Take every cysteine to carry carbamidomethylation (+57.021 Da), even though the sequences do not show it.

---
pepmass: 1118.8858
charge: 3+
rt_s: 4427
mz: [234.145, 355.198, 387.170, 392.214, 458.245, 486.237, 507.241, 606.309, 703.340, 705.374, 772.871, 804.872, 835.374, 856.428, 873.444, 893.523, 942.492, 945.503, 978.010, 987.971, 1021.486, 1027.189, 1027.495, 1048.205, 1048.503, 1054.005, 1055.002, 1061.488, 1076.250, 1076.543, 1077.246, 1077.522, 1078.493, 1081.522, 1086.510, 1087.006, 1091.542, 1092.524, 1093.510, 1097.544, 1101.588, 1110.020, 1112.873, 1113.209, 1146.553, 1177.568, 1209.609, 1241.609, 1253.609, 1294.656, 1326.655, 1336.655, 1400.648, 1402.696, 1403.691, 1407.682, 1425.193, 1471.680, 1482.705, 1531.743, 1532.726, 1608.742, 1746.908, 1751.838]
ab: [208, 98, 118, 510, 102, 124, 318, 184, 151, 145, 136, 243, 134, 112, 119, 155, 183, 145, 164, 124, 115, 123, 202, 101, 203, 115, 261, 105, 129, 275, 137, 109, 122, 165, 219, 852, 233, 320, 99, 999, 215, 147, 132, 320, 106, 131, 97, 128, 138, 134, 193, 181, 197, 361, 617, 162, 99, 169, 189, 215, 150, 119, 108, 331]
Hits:
  VINDNFGIKEALMTTVHAM(+15.99)TATQM(+15.99)VVDGTSK (probable)
Modifications: oxidation on M19 and oxidation on M24 | Calculated mass: 3353.6305 Da | Share of listed intensity explained: 37% | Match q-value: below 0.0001 | From protein: Glyceraldehyde-3-phosphate dehydrogenase (GAP, D7FSU9) | Species: Ectocarpus siliculosus
Interpreted peaks:
| m/z | ion |
|---|---|
| 234.15 | y2 |
| 392.21 | y4 |
| 507.24 | y5 |
| 606.31 | y6 |
| 703.34 | b6 |
| 705.37 | y7 |
| 772.87 | y15-CH4SO++ |
| 804.87 | y15++ |
| 856.43 | b8-NH3 |
| 873.44 | b8 |
| 942.49 | b17++ |
| 978.01 | b18++ |
| 1077.52 | y20++ |
| 1081.52 | y10 |
| 1112.87 | precursor-H2O+++ |
| 1113.21 | precursor-NH3+++ |
| 1177.57 | y22++ |
| 1209.61 | y23-CH4SO++ |
| 1241.61 | y23++ |
| 1253.61 | y12 |
| 1294.66 | y25-CH4SO++ |
| 1326.66 | y25++ |
| 1400.65 | y13 |
| 1407.68 | y14-CH4SO |
| 1471.68 | y14 |
| 1608.74 | y15 |
| 1746.91 | b16 |

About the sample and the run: The biological source of the sample is Ectocarpus siliculosus. The sample: strain: Ec32; material: histones from isolated nuclei; extract: acid-extracted histones, SDS-PAGE gel band, protease digest. The enzyme used for digestion was trypsin. Fragmentation was carried out by HCD, with Q Exactive HF-X as the instrument.